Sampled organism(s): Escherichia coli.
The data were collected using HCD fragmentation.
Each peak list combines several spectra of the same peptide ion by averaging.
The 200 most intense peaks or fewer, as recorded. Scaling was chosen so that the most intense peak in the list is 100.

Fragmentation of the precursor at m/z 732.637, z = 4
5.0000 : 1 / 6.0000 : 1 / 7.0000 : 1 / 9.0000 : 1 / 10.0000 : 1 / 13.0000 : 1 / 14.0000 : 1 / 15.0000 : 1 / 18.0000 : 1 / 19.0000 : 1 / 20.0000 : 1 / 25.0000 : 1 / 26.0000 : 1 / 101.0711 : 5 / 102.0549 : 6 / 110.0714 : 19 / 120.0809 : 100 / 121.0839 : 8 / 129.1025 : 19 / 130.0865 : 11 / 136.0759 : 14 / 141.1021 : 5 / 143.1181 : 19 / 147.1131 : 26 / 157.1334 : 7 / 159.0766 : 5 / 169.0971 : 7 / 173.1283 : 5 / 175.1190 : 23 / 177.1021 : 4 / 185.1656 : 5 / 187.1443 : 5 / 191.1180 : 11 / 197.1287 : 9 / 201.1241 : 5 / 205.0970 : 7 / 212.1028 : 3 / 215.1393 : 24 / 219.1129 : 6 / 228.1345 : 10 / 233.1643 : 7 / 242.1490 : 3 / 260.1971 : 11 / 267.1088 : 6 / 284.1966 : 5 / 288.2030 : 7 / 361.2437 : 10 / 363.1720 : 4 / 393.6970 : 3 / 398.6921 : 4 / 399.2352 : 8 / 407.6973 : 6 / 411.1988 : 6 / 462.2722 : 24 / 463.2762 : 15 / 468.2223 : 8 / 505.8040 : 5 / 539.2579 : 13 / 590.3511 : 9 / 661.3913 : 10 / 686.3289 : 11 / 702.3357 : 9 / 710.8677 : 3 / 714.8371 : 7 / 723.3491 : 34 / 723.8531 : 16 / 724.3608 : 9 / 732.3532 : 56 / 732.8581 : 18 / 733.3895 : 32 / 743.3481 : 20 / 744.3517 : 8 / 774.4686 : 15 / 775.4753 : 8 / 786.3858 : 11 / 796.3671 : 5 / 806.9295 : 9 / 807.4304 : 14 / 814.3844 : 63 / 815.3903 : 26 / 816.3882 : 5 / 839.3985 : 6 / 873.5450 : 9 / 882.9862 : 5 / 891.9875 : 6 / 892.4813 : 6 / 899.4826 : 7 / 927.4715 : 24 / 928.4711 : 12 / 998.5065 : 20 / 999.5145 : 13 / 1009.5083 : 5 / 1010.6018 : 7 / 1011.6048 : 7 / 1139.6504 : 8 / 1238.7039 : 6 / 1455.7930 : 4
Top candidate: TATHGAFGALAFGIGTSEVEHVLATQTLK
P(correct): 99%
Other candidates: nothing close
Bond coverage: 20 of 28
From protein: 3-isopropylmalate dehydratase large subunit (leuC, P0A6A6)
Location: 131-159
Organism: Escherichia coli
Assignments:
| m/z | ion |
|---|---|
| 101.07 | imm Q |
| 102.05 | imm E |
| 110.07 | imm H |
| 120.08 | imm F |
| 121.08 | imm F isotope |
| 129.10 | y1-H2O+ |
| 130.09 | y1-NH3+ |
| 147.11 | y1+ |
| 159.08 | int GT |
| 177.10 | int FG-CO |
| 187.14 | int TL-CO |
| 191.12 | int AF-CO |
| 197.13 | int TL-H2O |
| 205.10 | int FG |
| 215.14 | int TL |
| 219.11 | int AF |
| 228.13 | int GIG |
| 242.15 | int GAL |
| 260.20 | y2+ |
| 267.11 | int EH |
| 284.20 | int VLA |
| 361.24 | y3+ |
| 363.17 | b8-H2O++ |
| 398.69 | b9-H2O++ |
| 407.70 | b9++ |
| 411.20 | b4+ |
| 468.22 | b5+ |
| 505.80 | y9++ |
| 539.26 | b6+ |
| 590.35 | y5+ |
| 661.39 | y6+ |
| 686.33 | b7+ |
| 743.35 | b8+ |
| 744.35 | b8+ isotope |
| 774.47 | y7+ |
| 775.48 | y7+ isotope |
| 786.39 | a9+ |
| 796.37 | b9-H2O+ |
| 806.93 | y15++ |
| 807.43 | y15++ isotope |
| 814.38 | b9+ |
| 815.39 | b9+ isotope |
| 816.39 | b9+ 2nd isotope |
| 873.55 | y8+ |
| 882.99 | y17-H2O++ |
| 891.99 | y17++ |
| 892.48 | y17++ isotope |
| 899.48 | a10+ |
| 927.47 | b10+ |
| 928.47 | b10+ isotope |
| 998.51 | b11+ |
| 999.51 | b11+ isotope |
| 1010.60 | y9+ |
| 1011.60 | y9+ isotope |
| 1139.65 | y10+ |
| 1238.70 | y11+ |